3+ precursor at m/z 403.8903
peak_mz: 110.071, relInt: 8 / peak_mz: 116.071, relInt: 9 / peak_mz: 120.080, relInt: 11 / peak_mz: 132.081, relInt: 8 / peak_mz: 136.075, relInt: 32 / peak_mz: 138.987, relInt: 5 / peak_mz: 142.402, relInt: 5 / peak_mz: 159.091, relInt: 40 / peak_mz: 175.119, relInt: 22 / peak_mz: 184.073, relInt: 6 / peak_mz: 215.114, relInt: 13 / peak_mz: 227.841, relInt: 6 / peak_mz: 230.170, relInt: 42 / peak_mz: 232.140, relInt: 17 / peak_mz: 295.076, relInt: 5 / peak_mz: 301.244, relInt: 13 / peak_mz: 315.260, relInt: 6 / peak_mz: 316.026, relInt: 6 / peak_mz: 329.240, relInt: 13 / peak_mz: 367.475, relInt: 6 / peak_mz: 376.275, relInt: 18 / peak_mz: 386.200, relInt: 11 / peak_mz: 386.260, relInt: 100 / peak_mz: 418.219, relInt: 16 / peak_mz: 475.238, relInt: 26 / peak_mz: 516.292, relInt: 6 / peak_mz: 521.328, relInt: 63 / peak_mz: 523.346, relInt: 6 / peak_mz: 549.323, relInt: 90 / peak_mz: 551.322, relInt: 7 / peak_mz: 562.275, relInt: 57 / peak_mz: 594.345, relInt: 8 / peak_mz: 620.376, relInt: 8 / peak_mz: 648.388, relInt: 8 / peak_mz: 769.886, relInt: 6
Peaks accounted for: [(136.075, "imm(Y)"), (159.091, "imm(W)"), (175.119, "y1"), (215.114, "y2-17"), (230.170, "intact tag"), (232.140, "y2"), (301.244, "a1"), (329.240, "b1"), (386.260, "b2"), (418.219, "y3"), (475.238, "y4"), (521.328, "a3"), (549.323, "b3"), (562.275, "y5"), (648.388, "b4")]
Rank 1: (+229.16)-VGYVSGWGR (99%)
Molecular formula: C53[13C]4H85N14[15N]O14
Calculated monoisotopic mass: 1208.6505 Da
Error: -1.2 ppm
Explained intensity: 78%
Backbone bonds with an ion: 8 of 8
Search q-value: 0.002
Taxon: Homo sapiens
Residues whose order the peaks leave open: none

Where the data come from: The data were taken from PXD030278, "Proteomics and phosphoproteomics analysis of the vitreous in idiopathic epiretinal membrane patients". Species of origin: Homo sapiens. Experimental condition: material: vitreous humor. Digestion of the proteins employed trypsin. Spectra from Orbitrap Exploris 480, fragmentation method HCD.